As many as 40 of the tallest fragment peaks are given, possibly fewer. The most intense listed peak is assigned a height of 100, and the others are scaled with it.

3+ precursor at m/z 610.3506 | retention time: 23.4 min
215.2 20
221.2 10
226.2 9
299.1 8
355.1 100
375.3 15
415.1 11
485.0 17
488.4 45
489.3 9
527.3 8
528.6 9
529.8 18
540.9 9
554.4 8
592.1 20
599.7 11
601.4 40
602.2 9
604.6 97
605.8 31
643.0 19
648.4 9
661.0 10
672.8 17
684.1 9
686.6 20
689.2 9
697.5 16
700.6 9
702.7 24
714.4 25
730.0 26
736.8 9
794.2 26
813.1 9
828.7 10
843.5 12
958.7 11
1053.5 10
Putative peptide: ELKSSPKTDELIILSR
P(correct): 0.99
Modified residues: none
Molecular formula: C80H141N21O27
Calculated mass: 1828.0306 Da
Intensity explained: 50%
Backbone bonds with an ion: 9 of 15
Source protein: Thioredoxin domain-containing protein (txdc-12.2, Q9N5S7)
Explained peaks: 604.6 prec-H2O³⁺; 488.4 y4; 601.4 y5; 794.2 y14²⁺; 730.0 y13²⁺; 714.4 y6; 215.2 a2; 686.6 y12²⁺; 643.0 y11²⁺; 485.0 b9-H2O²⁺; 697.5 y6-NH3; 375.3 y3; 843.5 y7; 489.3 y4+i; 527.3 b5-H2O

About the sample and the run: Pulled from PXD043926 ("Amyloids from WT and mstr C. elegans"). Species: Caenorhabditis elegans. Sample details: strain: N2; genotype: wild type; material: whole worms; time: young adult; extract: amyloid enrichment (water-recovered, NaCl-precipitated insoluble fraction). The protease here was trypsin. Fragmentation was carried out by HCD, with Orbitrap Fusion Lumos as the instrument. Fragment tolerance: 0.5 m/z.